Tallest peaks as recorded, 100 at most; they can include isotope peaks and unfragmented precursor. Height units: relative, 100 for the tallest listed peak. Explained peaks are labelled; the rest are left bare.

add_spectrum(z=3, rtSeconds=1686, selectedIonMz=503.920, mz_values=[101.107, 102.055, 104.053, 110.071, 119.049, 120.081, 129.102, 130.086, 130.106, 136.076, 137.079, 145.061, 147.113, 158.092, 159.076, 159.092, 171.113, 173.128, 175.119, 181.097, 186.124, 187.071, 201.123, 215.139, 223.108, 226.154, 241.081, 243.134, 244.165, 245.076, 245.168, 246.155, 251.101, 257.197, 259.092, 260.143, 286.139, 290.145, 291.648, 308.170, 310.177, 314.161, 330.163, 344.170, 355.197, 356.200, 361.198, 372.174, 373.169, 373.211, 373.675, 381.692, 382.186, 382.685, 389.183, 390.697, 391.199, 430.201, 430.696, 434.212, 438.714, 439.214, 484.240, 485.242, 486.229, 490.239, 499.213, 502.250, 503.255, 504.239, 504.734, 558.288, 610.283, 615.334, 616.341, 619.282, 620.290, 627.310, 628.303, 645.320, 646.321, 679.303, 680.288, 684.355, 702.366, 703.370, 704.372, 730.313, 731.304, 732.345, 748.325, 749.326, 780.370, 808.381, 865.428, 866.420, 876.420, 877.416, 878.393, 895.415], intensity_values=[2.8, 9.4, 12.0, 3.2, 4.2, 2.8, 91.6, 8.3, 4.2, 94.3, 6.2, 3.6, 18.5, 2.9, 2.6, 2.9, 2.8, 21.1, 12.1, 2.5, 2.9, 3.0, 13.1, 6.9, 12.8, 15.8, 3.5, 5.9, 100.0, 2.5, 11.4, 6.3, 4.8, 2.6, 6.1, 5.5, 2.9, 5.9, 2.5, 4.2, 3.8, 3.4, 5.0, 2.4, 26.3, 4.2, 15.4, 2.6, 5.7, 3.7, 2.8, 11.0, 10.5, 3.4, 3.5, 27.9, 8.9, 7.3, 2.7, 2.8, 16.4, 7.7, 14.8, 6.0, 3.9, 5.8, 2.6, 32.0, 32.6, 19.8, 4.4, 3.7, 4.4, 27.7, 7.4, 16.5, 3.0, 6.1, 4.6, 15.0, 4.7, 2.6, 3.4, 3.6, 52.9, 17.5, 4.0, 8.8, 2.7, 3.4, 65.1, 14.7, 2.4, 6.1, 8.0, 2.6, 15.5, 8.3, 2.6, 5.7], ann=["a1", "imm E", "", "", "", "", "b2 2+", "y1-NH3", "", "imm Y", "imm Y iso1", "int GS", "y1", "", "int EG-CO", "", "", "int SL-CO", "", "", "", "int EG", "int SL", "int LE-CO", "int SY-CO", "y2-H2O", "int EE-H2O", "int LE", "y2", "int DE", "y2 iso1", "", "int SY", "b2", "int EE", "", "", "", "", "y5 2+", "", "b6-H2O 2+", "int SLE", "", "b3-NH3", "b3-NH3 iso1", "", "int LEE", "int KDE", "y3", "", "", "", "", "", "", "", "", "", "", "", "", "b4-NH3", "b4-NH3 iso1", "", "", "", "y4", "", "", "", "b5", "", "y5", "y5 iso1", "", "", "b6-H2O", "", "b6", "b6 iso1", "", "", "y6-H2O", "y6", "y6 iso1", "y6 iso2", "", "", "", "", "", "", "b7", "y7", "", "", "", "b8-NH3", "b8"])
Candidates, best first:
* KKDEGSYSLEEPK: confident, 99%
Formula: C65H104N16O25; Taxon: Homo sapiens
Further peaks fit a co-eluting peptide: MKEEEWR [z=2] - 175.119 [y1], 260.143 [b2], 361.198 [y2], 389.183 [b3], 490.239 [y3], 619.282 [y4], 748.325 [y5], 876.420 [y6]

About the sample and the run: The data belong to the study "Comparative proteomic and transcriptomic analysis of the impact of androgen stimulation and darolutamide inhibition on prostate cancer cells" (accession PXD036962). Source species: Homo sapiens. Sample details: strain: VCaP; material: prostate cancer cell line. The peptides result from digestion with trypsin. Instrument: Q Exactive Plus; fragmentation: HCD.